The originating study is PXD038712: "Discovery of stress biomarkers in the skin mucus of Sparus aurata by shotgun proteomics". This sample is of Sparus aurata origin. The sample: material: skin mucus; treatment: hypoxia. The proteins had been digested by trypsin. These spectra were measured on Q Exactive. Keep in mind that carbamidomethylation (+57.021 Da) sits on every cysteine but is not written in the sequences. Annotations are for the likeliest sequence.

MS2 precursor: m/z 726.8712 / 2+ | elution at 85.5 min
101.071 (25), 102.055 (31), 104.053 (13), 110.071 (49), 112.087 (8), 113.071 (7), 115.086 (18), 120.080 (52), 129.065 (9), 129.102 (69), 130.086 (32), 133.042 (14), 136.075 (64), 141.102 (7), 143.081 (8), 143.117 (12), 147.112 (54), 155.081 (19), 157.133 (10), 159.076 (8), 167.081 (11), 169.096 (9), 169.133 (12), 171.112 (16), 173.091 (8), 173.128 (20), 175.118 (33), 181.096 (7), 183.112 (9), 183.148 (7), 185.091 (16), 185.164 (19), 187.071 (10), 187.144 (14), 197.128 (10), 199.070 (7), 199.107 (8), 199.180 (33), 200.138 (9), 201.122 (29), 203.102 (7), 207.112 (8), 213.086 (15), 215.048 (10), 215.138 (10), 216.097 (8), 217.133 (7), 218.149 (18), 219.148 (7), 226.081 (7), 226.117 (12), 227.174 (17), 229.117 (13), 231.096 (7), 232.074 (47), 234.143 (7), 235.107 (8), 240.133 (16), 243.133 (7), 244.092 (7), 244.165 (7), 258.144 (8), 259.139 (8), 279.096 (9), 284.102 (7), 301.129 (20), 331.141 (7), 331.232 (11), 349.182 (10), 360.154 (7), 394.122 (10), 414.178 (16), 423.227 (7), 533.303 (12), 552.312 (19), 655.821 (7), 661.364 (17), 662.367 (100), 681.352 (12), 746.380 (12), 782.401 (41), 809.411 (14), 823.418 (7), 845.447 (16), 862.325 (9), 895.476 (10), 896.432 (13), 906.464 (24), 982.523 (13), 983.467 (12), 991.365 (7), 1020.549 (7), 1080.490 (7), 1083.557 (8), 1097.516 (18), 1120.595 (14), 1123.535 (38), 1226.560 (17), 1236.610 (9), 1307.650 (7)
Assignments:
175.12	y1+
349.18	y3+
533.30	y5+
809.41	y7+
983.47	y9+
1097.52	y10+
1226.56	y11+
227.17	b2+
1080.49	y10-NH3+
199.18	a2+
102.06	immonium E
112.09	immonium R-NH3
120.08	immonium F
Top hit: LLENSSFEALSSR
Probability correct: 90%
Other contenders: -
Molecular formula: C62H101N17O23 | Monoisotopic mass: 1451.7256 Da | Intensity explained: 16% | Protein: Repressor of RNA polymerase III transcription MAF1 (MAF1, A0A671VSK5) | Organism: Sparus aurata | Observed mass: 1451.728 Da
Likely also present: YHSSQSGDETTSLTEYLTR (3+), giving b2+ 301.13, y4+ 552.31, y5+ 681.35, y6+ 782.40, b8+ 862.33, b9+ 991.37, y9+ 1083.56